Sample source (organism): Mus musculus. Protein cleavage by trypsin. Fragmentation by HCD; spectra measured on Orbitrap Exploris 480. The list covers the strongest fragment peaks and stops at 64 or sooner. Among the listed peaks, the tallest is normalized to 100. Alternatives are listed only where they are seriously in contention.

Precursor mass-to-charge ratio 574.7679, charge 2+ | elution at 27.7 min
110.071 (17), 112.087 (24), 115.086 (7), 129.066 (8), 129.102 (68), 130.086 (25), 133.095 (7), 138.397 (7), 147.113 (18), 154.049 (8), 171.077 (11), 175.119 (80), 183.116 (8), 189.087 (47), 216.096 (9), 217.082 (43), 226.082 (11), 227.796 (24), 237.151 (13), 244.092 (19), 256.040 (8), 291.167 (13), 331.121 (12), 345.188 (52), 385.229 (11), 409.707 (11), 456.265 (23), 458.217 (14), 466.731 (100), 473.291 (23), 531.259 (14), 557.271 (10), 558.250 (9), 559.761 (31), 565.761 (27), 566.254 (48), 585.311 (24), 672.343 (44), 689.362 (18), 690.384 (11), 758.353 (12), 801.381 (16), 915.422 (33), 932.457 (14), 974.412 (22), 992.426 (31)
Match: SENESEAARR
Estimated confidence: very strong
Modified residues: none
Chemical formula: C43H73N17O20
Explained intensity: 68%
Bonds covered: 6 of 9
Protein: Vacuolar protein sorting-associated protein 4B (Vps4b, P46467)
Assignments: 112.087: imm(R-NH3), 175.119: y1, 189.087: a2, 216.096: EN-CO internal, 217.082: b2, 226.082: EN-H2O internal, 244.092: EN internal, 331.121: b3, 345.188: y6 2+, 385.229: y3-NH3, 409.707: y7 2+, 456.265: y4-NH3, 458.217: y8-NH3 2+, 466.731: y8 2+, 473.291: y4, 531.259: y9 2+, 565.761: precursor-H2O 2+, 566.254: precursor-NH3 2+, 585.311: y5-NH3, 672.343: y6-NH3, 689.362: y6, 801.381: y7-NH3, 915.422: y8-NH3, 932.457: y8, 974.412: b9